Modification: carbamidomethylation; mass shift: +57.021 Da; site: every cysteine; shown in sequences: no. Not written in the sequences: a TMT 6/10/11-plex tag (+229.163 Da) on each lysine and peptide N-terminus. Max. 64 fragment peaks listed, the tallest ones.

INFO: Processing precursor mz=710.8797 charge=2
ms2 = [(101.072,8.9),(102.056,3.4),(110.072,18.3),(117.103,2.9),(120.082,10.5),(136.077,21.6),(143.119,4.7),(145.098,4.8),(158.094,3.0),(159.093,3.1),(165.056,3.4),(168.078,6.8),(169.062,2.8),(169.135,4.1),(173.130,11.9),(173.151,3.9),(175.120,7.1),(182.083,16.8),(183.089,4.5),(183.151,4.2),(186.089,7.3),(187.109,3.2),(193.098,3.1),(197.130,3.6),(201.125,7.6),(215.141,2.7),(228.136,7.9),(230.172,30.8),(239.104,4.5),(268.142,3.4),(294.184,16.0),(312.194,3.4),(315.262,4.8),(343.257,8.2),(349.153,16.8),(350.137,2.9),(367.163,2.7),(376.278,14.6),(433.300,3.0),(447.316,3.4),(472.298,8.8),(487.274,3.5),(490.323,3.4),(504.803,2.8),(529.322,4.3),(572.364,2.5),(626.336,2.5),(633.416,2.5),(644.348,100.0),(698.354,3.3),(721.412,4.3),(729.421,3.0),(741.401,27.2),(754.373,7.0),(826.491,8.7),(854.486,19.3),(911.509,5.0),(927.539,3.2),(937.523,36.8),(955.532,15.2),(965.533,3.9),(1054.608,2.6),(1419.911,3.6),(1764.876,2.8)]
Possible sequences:
- LEGDPLTVQGY | 99%
Modified residues: only the fixed ones | Elemental formula: C61[13C]4H102N13[15N]O21 | Calculated monoisotopic mass: 1419.7449 Da | Mass error: -0.0 ppm | Backbone bonds with an ion: 10 of 10 | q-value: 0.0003 | Neutral mass: 1419.745 Da
Peaks accounted for: [(182.083, "y1+"), (239.104, "y2+"), (367.163, "y3+"), (343.257, "b1+"), (472.298, "b2+"), (529.322, "b3+"), (644.348, "b4+"), (741.401, "b5+"), (854.486, "b6+"), (955.532, "b7+"), (1054.608, "b8+"), (349.153, "y3-H2O+"), (350.137, "y3-NH3+"), (626.336, "b4-H2O+"), (937.523, "b7-H2O+"), (315.262, "a1+"), (826.491, "a6+"), (927.539, "a7+"), (158.094, "internal-QG-CO"), (173.130, "internal-TV-CO"), (186.089, "internal-QG"), (197.130, "internal-LT-H2O"), (201.125, "internal-TV"), (215.141, "internal-LT"), (228.136, "internal-VQ"), (294.184, "internal-PLT-H2O"), (312.194, "internal-PLT"), (101.072, "imm(Q)"), (102.056, "imm(E)"), (136.077, "imm(Y)"), (230.172, "cleaved tag")]

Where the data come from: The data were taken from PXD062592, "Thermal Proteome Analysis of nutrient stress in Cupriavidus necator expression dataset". Taxonomy: Cupriavidus necator H16. The sample: strain: H16; material: cells. The protease here was trypsin. The instrument used was Q Exactive. The software merged each recognised isotope cluster into one peak at charge 1.